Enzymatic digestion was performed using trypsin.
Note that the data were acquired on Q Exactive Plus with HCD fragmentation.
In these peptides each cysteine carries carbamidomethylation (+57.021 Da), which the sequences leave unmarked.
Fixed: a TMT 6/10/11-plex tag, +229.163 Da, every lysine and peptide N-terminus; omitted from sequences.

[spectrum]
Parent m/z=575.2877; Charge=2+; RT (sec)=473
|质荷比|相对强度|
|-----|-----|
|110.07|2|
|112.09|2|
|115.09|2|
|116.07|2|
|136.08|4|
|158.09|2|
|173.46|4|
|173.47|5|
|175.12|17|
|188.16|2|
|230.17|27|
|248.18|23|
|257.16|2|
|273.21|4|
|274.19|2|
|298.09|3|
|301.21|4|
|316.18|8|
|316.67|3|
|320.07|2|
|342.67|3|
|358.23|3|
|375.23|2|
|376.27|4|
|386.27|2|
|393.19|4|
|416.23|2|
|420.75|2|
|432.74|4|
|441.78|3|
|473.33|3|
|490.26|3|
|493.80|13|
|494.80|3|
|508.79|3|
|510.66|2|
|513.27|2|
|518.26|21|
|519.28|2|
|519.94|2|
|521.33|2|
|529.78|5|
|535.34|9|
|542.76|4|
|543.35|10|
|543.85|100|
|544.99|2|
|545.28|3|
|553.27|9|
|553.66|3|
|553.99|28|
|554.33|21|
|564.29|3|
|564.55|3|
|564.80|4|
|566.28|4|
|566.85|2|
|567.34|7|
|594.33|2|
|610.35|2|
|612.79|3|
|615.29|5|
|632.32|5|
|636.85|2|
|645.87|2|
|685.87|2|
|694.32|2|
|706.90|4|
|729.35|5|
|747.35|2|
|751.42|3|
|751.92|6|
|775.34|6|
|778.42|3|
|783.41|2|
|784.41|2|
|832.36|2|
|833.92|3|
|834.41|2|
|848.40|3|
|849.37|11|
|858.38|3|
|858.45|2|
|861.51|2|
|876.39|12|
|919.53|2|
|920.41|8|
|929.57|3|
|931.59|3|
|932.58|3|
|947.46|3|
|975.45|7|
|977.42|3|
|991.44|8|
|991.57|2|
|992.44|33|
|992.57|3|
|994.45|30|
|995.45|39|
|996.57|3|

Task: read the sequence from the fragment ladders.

The precursor's neutral mass is 1148.561 Da, given m/z 575.2877 and charge 2+.

y ladder, starting at 19.018 for water plus a proton, read from the C-terminus:
y1 175.12: +156.10 = R
y2 274.19: +99.07 = V
y3 375.23: +101.04 = T
y5 632.32: +257.09 = maybe C(+57.02) + P, or E + Q; order not shown
y7 849.37: +217.05 = maybe C(+57.02) + G; order not shown
Gap from the last y ion to MH+: 300.20 = A with the terminal +229.16

Take a proton (1.007) as the start and read the b series from the N-terminus:
b1 301.21: +300.20 = A with the terminal +229.16
b2 358.23: +57.02 = G
b3 518.26: +160.03 = C(+57.02)
b5 775.34: +257.08 = maybe C(+57.02) + P; order not shown
b6 876.39: +101.05 = T
b7 975.45: +99.06 = V
From the last b ion to the whole peptide (MH+ - H2O): 156.11 = R

Partial sequence: AGC<257.08>TVR.

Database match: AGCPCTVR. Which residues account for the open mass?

257.08 Da is PC[Carbamidomethyl], whose residues add up to 257.083.
Calculated mass 1148.563 Da; observed 1148.561 Da.

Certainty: high
Fragment annotation: 112.09 [R-NH3 immonium], 158.09 [y1-NH3], 175.12 [y1], 230.17 [intact tag], 257.16 [y2-NH3], 273.21 [a1], 274.19 [y2], 301.21 [b1], 358.23 [b2], 375.23 [y3], 490.26 [a3], 518.26 [b3], 566.28 [parent-H2O(2+)], 615.29 [y5-NH3], 632.32 [y5], 747.35 [a5], 775.34 [b5], 848.40 [a6], 849.37 [y7], 858.38 [b6-H2O], 876.39 [b6], 947.46 [a7], 975.45 [b7]